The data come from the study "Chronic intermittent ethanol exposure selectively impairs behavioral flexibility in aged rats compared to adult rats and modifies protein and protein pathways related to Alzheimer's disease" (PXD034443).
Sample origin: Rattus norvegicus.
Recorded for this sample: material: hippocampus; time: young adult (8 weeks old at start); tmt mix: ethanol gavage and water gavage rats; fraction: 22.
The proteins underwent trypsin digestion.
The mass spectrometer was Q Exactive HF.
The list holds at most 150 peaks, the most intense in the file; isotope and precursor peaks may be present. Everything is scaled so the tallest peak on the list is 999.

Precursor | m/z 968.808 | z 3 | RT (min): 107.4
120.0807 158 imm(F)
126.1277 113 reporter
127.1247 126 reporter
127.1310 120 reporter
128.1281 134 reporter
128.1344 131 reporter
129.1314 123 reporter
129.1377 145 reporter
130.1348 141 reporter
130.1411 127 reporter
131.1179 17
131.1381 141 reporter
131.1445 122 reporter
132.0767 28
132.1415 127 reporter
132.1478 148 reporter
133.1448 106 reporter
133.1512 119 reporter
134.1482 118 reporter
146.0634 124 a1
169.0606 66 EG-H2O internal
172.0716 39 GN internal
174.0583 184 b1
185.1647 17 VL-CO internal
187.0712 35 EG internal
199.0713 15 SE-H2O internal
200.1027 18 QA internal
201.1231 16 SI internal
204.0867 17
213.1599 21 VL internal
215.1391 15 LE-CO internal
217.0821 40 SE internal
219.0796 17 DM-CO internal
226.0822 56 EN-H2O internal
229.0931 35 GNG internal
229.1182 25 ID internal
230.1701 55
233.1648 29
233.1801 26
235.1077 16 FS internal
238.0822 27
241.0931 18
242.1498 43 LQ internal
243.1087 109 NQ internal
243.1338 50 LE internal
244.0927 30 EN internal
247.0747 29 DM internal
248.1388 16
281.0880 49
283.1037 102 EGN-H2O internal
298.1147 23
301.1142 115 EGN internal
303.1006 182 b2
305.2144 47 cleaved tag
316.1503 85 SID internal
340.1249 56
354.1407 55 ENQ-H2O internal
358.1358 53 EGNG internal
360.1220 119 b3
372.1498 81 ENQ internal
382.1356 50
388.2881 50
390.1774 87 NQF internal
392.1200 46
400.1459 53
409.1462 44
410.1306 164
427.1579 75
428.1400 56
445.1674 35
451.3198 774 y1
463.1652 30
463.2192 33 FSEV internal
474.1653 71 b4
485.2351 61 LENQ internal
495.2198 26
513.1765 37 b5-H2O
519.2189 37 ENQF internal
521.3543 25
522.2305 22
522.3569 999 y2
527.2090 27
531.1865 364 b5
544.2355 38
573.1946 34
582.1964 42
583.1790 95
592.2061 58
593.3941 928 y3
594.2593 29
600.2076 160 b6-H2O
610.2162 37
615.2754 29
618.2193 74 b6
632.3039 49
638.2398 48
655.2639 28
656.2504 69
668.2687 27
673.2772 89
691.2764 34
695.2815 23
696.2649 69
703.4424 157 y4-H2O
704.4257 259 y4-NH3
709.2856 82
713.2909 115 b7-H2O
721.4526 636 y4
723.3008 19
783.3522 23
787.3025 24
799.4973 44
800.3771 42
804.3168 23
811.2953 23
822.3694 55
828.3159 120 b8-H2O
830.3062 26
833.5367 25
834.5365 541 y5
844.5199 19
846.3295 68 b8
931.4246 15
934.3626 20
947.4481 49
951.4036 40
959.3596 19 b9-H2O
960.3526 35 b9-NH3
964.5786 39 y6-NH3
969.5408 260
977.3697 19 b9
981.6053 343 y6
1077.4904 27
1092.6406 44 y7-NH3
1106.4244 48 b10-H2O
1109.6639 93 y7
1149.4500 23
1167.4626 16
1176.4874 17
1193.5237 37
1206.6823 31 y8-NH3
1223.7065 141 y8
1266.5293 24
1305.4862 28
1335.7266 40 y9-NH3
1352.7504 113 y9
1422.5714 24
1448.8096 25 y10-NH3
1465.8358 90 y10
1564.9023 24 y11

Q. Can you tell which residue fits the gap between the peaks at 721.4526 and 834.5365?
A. A gap of 113.0839 fits leucine or isoleucine (L/I), residue mass 113.0841.

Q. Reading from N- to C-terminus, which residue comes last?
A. Lysine (K).

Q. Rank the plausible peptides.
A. [Acetyl]-MEGNGSIDMFSEVLENQFLQAAK[TMTpro]
Certainty: firm, 99%
Competing matches: none

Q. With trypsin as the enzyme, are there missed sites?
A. No.